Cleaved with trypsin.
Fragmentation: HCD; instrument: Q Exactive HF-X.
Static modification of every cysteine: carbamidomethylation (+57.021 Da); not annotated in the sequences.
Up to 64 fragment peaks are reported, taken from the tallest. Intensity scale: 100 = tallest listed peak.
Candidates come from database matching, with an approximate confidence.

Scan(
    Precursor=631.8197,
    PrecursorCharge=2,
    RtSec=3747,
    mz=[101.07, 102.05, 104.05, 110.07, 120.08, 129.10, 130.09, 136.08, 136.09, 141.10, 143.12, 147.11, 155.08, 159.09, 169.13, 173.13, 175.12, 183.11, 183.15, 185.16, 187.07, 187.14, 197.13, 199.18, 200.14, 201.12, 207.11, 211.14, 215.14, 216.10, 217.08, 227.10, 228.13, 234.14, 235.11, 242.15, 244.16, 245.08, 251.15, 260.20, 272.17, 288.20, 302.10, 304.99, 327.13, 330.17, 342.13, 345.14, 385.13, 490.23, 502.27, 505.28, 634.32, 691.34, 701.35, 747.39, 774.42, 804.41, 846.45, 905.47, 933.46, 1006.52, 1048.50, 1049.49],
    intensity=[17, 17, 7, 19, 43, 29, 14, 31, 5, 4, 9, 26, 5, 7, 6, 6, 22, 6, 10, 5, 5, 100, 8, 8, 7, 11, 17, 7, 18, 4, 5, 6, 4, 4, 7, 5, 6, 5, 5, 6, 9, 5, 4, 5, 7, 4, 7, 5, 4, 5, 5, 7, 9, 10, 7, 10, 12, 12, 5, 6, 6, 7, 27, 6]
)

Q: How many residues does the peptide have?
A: Its length is 11 residues.

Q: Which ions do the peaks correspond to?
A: {"y1+ +K": 147.11, "y2+ +I": 260.20, "y4+ +MN": 505.28, "y5+ +E": 634.32, "y8+ +DAI": 933.46, "y9+ +D": 1048.50, "b2+ +TI": 215.14, "b3+ +D": 330.17, "y1-H2O+": 129.10, "y1-NH3+": 130.09, "b2-H2O+": 197.13, "a2+": 187.14, "int DDA": 302.10, "E immonium": 102.05, "M immonium": 104.05}

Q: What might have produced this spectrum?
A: TIDDAIEMNIK
Probability correct: 99%
Alternative assignments: none found

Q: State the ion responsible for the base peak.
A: That peak, m/z 187.14, is a2+: the first 2 residues (TI), charge 1+, minus CO.

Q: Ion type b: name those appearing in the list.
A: b2 and b3.

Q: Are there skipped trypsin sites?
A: Count: 0.

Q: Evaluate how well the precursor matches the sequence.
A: The expected m/z is 631.8185, making the error +1.9 ppm.